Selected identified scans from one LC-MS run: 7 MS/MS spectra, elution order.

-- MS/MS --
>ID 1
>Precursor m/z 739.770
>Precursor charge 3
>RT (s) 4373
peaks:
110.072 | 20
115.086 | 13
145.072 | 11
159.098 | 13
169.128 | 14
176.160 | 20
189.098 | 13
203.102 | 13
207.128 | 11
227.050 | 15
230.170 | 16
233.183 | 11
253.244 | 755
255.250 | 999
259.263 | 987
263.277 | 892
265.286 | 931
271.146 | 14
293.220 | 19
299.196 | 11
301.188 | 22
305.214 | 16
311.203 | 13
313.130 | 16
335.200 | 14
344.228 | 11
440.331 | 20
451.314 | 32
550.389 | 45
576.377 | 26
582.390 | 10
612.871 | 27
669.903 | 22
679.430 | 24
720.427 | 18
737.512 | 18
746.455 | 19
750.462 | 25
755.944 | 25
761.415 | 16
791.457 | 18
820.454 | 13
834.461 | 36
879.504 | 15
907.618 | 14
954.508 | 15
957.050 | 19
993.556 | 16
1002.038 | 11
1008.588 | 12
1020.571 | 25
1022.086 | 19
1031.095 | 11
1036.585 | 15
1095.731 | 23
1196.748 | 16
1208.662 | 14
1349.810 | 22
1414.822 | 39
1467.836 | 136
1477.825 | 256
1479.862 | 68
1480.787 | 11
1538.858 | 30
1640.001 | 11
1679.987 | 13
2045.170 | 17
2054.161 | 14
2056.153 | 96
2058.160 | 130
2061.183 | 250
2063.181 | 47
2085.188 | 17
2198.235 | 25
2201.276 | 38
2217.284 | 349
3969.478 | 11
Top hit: [TMTpro]-K[TMTpro]GITSENEAEVK[TMTpro] [0.90]
Explained peaks: 305.214 tag ion, 451.314 y1, 550.389 y2, 612.871 b6^2, 669.903 b7^2, 679.430 y3, 737.512 b1, 750.462 y4, 761.415 b9-NH3^2, 834.461 b10^2, 879.504 y5, 907.618 b3, 993.556 y6, 1467.836 b8, 1480.787 y11, 1538.858 b9, 2217.284 parent

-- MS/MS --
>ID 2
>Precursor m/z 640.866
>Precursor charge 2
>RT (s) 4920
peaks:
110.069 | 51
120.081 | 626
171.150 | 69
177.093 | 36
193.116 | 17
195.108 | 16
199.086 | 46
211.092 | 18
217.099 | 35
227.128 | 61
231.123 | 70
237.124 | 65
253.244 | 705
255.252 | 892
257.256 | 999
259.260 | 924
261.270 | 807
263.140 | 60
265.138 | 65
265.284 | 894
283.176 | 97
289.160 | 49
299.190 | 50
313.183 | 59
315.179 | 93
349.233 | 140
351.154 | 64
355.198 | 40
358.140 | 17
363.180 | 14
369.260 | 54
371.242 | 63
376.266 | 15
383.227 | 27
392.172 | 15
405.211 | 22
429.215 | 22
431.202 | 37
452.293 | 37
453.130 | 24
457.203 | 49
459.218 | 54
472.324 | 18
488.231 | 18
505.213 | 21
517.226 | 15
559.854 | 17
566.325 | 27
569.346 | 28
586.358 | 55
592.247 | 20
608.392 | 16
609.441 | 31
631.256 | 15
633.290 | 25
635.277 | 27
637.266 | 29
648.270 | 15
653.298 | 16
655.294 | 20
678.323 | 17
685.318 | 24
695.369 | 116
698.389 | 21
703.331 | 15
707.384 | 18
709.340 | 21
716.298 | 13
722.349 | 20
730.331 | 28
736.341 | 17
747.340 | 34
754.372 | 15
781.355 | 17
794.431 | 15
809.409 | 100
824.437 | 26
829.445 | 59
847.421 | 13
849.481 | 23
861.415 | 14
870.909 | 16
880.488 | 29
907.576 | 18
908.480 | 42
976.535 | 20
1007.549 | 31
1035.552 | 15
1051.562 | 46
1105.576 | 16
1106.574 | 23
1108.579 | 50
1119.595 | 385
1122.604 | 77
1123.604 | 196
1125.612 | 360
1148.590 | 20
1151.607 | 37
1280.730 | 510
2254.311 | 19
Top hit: [TMTpro]-FNENVVVR [0.90]
Explained peaks: 120.081 imm(F), 472.324 y4, 566.325 b2, 569.346 y5-NH3, 695.369 b3, 698.389 y6-NH3, 809.409 b4, 829.445 y7, 880.488 a5, 908.480 b5, 1007.549 b6, 1280.730 parent

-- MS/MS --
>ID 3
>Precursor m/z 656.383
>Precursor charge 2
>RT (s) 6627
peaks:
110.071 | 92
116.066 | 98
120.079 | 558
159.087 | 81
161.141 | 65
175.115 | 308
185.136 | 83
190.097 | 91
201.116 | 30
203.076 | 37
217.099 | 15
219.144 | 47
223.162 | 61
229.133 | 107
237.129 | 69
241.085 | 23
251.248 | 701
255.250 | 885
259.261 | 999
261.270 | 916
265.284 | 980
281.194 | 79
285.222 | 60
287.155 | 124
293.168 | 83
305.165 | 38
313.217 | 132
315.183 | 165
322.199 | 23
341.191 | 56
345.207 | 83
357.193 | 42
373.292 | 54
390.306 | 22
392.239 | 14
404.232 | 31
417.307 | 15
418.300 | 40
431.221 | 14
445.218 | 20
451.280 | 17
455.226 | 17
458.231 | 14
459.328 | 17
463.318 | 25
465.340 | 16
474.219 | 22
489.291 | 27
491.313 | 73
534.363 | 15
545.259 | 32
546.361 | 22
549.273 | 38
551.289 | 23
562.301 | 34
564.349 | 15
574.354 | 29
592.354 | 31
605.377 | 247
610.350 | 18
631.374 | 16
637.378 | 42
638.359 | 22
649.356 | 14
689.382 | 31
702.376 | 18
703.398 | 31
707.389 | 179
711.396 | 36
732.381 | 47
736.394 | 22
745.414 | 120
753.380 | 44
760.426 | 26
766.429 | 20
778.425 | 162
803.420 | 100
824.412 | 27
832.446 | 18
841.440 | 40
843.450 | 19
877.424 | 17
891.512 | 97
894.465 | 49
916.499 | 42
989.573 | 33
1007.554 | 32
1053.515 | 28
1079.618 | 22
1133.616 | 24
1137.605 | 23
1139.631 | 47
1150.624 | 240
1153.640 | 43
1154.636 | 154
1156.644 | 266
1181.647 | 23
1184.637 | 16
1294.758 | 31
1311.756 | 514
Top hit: [TMTpro]-LSSDALVFR [0.90]
Explained peaks: 120.079 imm(F), 305.165 y2-NH3, 390.306 a1, 404.232 y3-NH3, 418.300 b1, 574.354 b3-H2O, 592.354 b3, 605.377 y5, 689.382 b4-H2O, 707.389 b4, 760.426 b5-H2O, 778.425 b5, 891.512 b6, 894.465 y8, 1311.756 parent

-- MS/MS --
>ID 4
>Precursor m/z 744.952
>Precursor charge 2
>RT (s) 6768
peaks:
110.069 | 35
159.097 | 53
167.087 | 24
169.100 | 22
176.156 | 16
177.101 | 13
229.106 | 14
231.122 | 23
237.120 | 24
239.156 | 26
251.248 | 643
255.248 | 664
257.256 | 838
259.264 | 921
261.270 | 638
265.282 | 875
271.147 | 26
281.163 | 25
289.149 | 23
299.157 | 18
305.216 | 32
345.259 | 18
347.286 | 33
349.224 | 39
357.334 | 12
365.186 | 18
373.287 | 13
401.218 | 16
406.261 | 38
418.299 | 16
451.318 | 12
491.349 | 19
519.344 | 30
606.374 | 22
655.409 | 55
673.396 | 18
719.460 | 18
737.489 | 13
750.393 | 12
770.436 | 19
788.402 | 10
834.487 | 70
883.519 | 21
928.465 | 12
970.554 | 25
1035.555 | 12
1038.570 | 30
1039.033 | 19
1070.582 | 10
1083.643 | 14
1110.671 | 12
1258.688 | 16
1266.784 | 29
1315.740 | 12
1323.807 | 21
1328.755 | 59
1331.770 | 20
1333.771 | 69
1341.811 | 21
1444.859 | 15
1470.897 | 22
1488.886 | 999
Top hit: [TMTpro]-TLSIDK[TMTpro]GF [0.90]
Explained peaks: 305.216 tag ion, 406.261 b1, 491.349 a2, 519.344 b2, 606.374 b3, 655.409 y3, 719.460 b4, 770.436 y4, 834.487 b5, 883.519 y5, 970.554 y6, 1083.643 y7, 1266.784 b6, 1323.807 b7, 1488.886 parent

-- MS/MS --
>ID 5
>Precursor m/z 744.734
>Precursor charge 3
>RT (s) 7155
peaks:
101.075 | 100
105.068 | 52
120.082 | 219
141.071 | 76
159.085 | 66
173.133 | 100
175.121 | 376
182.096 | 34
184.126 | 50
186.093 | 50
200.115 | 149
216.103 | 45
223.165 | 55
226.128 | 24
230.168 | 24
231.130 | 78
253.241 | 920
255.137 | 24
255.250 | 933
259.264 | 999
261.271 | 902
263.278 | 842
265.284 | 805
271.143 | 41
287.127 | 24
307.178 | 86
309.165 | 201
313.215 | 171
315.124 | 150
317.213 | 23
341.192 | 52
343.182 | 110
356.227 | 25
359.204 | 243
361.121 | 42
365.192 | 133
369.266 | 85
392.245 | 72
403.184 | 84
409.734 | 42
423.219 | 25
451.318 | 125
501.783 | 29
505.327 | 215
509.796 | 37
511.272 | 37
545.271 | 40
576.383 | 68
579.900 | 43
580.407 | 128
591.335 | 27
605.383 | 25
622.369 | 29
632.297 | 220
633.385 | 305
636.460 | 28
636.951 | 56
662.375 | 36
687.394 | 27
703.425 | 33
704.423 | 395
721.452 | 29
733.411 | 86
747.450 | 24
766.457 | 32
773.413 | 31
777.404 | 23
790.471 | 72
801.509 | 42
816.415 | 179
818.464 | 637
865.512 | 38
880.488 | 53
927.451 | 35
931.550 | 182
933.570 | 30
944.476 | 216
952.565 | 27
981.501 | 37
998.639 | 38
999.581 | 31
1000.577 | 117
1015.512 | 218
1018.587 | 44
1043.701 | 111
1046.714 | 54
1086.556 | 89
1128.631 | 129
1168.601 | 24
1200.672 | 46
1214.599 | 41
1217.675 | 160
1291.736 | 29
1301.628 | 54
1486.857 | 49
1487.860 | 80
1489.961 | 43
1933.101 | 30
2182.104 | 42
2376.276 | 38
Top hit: [TMTpro]-SLQANISQAAQAISADPSR [0.99]
Explained peaks: 175.121 y1, 341.192 y3-H2O, 359.204 y3, 392.245 b1, 505.327 b2, 545.271 y5, 605.383 a3, 632.297 y6, 633.385 b3, 687.394 b4-NH3, 704.423 b4, 790.471 a5, 816.415 y8, 818.464 b5, 927.451 y9-NH3, 931.550 b6, 944.476 y9, 1000.577 b7-H2O, 1015.512 y10, 1018.587 b7, 1086.556 y11, 1128.631 b8-H2O, 1214.599 y12, 1217.675 b9, 1301.628 y13

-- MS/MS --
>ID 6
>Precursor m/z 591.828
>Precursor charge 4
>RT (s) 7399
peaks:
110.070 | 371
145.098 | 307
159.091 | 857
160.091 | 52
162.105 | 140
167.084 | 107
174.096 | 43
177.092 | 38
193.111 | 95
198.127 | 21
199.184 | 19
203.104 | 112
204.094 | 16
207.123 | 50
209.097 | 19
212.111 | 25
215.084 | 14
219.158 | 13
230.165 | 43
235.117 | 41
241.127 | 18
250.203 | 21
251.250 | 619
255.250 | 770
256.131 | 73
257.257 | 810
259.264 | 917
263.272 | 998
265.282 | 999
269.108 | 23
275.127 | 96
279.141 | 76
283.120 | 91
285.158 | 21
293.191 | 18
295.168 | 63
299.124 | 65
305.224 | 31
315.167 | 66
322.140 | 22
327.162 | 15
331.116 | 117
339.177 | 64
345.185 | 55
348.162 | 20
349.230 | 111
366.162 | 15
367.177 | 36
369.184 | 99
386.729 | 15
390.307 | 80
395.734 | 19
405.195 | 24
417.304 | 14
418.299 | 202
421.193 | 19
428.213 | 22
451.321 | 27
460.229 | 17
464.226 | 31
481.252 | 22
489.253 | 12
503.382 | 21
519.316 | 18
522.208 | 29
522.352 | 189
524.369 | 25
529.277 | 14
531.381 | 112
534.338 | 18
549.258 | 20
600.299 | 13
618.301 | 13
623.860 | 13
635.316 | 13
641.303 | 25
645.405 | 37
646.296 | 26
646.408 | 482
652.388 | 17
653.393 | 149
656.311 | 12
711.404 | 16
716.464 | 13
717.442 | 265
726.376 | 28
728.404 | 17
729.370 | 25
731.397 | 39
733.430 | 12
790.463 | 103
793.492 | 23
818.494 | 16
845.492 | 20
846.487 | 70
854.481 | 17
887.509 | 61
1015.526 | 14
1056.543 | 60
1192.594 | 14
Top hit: [TMTpro]-LIDAETTATAWPHMAK[TMTpro] [0.99]
Explained peaks: 110.070 imm(H), 159.091 imm(W), 390.307 a1, 395.734 y4^2, 418.299 b1, 451.321 y1, 503.382 a2, 522.352 y2, 531.381 b2, 646.408 b3, 653.393 y3, 717.442 b4, 790.463 y4, 818.494 a5, 846.487 b5, 887.509 y5, 1056.543 y6-NH3

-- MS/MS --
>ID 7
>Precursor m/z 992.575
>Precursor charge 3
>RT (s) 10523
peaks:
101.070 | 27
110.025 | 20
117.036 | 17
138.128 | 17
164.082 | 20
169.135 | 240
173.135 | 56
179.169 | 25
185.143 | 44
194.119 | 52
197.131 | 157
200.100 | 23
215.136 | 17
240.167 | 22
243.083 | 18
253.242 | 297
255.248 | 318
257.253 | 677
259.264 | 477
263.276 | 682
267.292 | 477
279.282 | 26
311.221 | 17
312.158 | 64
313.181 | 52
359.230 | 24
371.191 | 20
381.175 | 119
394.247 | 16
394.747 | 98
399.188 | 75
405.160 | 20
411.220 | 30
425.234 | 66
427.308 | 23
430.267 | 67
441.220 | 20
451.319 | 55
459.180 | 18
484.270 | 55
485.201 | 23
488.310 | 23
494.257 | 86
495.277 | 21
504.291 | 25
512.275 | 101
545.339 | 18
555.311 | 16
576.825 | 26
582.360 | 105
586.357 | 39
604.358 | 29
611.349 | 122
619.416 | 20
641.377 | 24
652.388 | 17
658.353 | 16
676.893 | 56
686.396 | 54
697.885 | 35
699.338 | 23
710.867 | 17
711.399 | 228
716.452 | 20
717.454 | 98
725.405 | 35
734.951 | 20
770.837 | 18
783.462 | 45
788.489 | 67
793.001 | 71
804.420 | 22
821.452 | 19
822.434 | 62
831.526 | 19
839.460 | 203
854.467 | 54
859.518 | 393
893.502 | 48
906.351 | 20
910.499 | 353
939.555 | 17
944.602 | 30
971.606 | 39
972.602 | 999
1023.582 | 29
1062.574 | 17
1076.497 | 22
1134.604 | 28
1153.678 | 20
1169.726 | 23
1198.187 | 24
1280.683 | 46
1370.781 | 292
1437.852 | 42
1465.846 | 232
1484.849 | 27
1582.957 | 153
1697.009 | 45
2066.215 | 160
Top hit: [TMTpro]-VAELAALPVDSLVIEQLAQEMK[TMTpro] [0.99]
Explained peaks: 101.070 imm(Q), 312.158 int(PVD), 371.191 int(IEQ), 399.188 int(PVDS), 451.319 y1, 512.275 int(PVDSL), 582.360 y2, 586.357 b3-H2O, 604.358 b3, 711.399 y3, 717.454 b4, 788.489 b5, 821.452 y4-H2O, 822.434 y4-NH3, 831.526 a6, 839.460 y4, 859.518 b6, 910.499 y5, 972.602 b7, 1023.582 y6, 1134.604 y7-NH3, 1280.683 y8, 1370.781 b11, 1465.846 b12-H2O, 1582.957 b13, 2066.215 b17

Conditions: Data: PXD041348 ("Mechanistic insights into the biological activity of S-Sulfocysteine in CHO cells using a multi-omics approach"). Taxonomy: Cricetulus griseus. Conditions of this sample: run type: fraction series; strain: CHO-K1 GS; material: cells; extract: tryptic peptides, high pH reversed-phase fraction; fraction: fraction 3. The digest was prepared with trypsin. The mass spectrometer used for acquisition was timsTOF Pro.